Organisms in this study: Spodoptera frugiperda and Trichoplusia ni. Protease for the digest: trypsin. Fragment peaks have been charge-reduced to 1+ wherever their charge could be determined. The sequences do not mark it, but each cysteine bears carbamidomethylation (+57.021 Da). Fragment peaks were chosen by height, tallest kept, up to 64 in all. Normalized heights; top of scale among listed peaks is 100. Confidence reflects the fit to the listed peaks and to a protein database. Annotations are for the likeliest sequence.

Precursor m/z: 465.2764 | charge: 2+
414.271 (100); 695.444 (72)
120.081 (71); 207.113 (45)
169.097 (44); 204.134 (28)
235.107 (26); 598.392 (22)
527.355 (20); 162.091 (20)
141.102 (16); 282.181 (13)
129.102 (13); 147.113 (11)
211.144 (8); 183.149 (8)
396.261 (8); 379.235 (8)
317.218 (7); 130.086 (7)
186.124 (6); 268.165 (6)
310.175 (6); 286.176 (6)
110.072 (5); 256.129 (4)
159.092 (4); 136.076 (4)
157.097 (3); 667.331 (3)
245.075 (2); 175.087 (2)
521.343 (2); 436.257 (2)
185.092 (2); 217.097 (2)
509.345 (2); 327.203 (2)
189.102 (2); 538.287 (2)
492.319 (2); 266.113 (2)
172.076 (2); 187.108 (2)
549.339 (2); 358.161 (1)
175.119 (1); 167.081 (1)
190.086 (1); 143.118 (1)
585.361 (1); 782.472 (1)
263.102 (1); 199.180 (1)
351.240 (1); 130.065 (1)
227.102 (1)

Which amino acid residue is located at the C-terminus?
Lysine [K].

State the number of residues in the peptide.
Peptide length = 9 residues.

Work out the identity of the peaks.
y1 +K (147.113) | y2 +G (204.134) | y3 +L (317.218) | y4 +P (414.271) | y5 +I (527.355) | y6 +A (598.392) | y7 +P (695.444) | y8 +S (782.472) | b2 +FS (235.107) | y1-18 (129.102) | y1-17 (130.086) | y2-18 (186.124) | y2-17 (187.108) | y4-18 (396.261) | b2-18 (217.097) | a2 (207.113) | int PA-28 (141.102) | int SP-28 (157.097) | int SP-18 (167.081) | int PA (169.097) | int IP-28 (183.149) | int SP (185.092) | int IP (211.144) | int SPA (256.129) | int PLG (268.165) | int PAI (282.181) | int PAIP (379.235) | int PAIPL (492.319) | int PAIPLG (549.339) | F immonium (120.081)

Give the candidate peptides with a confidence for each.
FSPAIPLGK, probability 99%

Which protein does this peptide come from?
Protein PRRC1 (LOC118266379, A0A9R0EUZ5, Spodoptera frugiperda), residues 95 to 103 (not unique: other genes encoding it, 1).